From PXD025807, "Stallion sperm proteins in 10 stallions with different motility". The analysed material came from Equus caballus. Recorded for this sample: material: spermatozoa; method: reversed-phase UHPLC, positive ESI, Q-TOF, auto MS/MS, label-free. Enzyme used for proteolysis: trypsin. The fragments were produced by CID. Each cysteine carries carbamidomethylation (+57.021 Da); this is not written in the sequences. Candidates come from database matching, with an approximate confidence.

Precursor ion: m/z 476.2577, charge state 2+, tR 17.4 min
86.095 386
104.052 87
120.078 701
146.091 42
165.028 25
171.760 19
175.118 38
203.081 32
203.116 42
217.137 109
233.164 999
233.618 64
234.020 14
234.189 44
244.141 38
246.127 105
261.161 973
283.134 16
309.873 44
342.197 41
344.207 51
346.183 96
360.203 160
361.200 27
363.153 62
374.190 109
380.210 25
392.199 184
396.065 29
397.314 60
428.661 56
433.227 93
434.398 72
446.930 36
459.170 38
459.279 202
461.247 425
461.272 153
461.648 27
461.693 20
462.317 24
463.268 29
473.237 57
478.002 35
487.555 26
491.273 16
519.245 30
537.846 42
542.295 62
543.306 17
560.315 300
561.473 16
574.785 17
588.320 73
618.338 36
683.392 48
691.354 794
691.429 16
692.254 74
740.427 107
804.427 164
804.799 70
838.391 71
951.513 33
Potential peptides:
  FLMVTGQR, probability 99%
PTMs: none; Calculated monoisotopic mass: 950.5008 Da; Matched intensity: 70%; Bonds covered: 6 of 7; Protein match: Heat shock protein beta-9 (HSPB9, A0A9L0TKD9); Protein's organism: Equus caballus; Measured neutral mass: 950.501 Da
Matched peaks:
175.118	y1
360.203	y3
461.247	y4
560.315	y5
691.354	y6
346.183	y6²⁺
804.427	y7
261.161	b2
392.199	b3
491.273	b4
542.295	y5-H2O
374.190	b3-H2O
233.164	a2
951.513	p
86.095	imm. L/I
104.052	imm. M
120.078	imm. F